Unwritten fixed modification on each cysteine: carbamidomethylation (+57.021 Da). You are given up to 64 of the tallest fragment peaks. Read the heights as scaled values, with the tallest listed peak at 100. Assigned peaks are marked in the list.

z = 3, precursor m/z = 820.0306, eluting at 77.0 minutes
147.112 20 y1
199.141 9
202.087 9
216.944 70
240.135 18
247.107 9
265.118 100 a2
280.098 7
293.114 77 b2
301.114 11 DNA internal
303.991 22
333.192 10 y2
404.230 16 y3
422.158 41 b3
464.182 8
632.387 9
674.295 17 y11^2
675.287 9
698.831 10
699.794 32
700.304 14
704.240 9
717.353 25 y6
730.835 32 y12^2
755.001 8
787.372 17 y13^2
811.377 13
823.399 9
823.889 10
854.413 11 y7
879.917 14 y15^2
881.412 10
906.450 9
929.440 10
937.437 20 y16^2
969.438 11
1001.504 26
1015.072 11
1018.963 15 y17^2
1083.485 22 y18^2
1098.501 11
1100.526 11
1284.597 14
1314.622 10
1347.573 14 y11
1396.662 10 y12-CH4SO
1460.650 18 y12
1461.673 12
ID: YEEYDNAIITMM(+15.99)NHPTDAWK
Confidence: 0.55
Other possibilities: YEEYDNAIITM(+15.99)MNHPTDAWK (0.45)

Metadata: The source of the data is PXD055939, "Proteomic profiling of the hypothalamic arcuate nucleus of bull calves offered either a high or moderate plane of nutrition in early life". The sample was obtained from Bos taurus. Conditions of this sample: material: hypothalamic arcuate nucleus. Proteins were cut into peptides with trypsin. Recorded with HCD fragmentation (instrument: Q Exactive HF).